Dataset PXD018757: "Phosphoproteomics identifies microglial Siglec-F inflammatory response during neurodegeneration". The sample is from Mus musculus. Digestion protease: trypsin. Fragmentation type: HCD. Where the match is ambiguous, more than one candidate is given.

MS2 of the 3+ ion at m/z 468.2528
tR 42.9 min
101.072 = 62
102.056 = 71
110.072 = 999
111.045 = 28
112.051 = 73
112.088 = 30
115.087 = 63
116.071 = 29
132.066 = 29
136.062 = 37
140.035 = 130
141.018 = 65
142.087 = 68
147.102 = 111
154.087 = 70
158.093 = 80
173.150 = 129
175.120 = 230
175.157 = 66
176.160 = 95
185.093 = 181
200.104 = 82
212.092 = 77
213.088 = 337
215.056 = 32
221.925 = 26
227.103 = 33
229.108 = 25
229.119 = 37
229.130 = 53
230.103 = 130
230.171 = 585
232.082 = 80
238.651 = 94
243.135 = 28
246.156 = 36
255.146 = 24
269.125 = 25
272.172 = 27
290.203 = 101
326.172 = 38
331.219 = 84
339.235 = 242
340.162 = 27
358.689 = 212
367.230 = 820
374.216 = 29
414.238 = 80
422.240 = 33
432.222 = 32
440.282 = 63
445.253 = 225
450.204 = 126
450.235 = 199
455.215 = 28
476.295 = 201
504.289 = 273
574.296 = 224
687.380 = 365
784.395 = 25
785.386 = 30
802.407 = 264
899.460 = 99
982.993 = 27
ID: [TMT6plex]-HHPDLEAQAR (prob. 0.99)
PTMs: a TMT 6/10/11-plex tag on the N-terminus; Elemental formula: C57[13C]4H96N19[15N]O18; Intensity explained: 74%; Source protein: Neurosecretory protein VGF (Vgf, Q0VGU4); Protein positions: 577-586; Organism: Mus musculus; Order not shown by the fragments: none
Interpreted peaks: 101.072: imm. Q, 102.056: imm. E, 110.072: imm. H, 112.088: imm. R-NH3, 158.093: y1-NH3, 175.120: y1, 185.093: int PD-CO, 200.104: int AQ, 213.088: int PD, 229.119: int DL, 229.130: y2-NH3, 230.171: tag ion, 243.135: int LE, 246.156: y2, 326.172: int PDL, 339.235: a1, 358.689: b4++, 367.230: b1, 374.216: y3, 445.253: y4, 450.235: y8++, 455.215: int PDLE, 476.295: a2, 504.289: b2, 574.296: y5, 687.380: y6, 784.395: y7-H2O, 785.386: y7-NH3, 802.407: y7, 899.460: y8